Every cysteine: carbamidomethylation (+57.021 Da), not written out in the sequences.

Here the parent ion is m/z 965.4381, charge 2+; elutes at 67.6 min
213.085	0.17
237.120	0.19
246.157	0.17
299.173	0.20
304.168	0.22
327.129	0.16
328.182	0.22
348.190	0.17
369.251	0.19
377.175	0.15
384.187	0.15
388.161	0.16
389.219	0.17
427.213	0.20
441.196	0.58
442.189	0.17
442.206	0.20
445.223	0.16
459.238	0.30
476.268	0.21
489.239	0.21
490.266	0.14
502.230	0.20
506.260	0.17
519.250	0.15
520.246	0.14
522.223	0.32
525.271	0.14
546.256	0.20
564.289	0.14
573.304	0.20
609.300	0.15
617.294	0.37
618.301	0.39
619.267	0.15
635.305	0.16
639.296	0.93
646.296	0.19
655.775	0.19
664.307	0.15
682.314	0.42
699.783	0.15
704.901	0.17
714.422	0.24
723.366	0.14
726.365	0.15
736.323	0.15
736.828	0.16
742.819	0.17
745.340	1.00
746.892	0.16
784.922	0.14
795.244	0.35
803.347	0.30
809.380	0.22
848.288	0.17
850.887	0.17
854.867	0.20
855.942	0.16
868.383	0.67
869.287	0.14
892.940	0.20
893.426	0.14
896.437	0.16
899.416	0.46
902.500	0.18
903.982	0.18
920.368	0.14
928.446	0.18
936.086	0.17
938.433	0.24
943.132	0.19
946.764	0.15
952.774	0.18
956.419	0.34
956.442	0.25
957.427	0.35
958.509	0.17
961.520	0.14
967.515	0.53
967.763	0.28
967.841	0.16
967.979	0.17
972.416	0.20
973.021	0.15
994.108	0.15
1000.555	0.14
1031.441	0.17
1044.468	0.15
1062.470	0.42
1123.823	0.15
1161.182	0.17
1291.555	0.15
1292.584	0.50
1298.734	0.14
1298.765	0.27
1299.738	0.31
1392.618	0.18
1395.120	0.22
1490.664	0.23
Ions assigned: 519.250 (y_4) | 682.314 (y_5) | 868.383 (y_6) | 1031.441 (y_7) | 1291.555 (y_9) | 646.296 (y_9(2+)) | 1392.618 (y_10) | 745.340 (y_11(2+)) | 213.085 (b_2) | 441.196 (b_4) | 639.296 (b_6) | 899.416 (b_8) | 1062.470 (b_9) | 502.230 (y_4-NH3) | 664.307 (y_5-H2O) | 736.323 (y_11-H2O(2+)) | 736.828 (y_11-NH3(2+)) | 850.887 (y_13-NH3(2+)) | 520.246 (b_5-H2O) | 1044.468 (b_9-H2O) | 956.442 (parent-H2O(2+)) | 427.213 (int(IDPT))
Interpretation: [Delta:H(2)C(2)]-EGIDPTPYYWYTDQR (90%)
Modified residues: an acetaldehyde adduct on the N-terminus | Share of listed intensity explained: 31% | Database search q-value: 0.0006 | Source protein: Asparagine--tRNA ligase, cytoplasmic (NARS1, O43776) | Residues: 492-506 | Neutral mass: 1928.862 Da

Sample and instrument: The sample is from Homo sapiens. Experimental condition: material: esophagogastric junction tissue. Protease used: trypsin. The instrument was autoflex.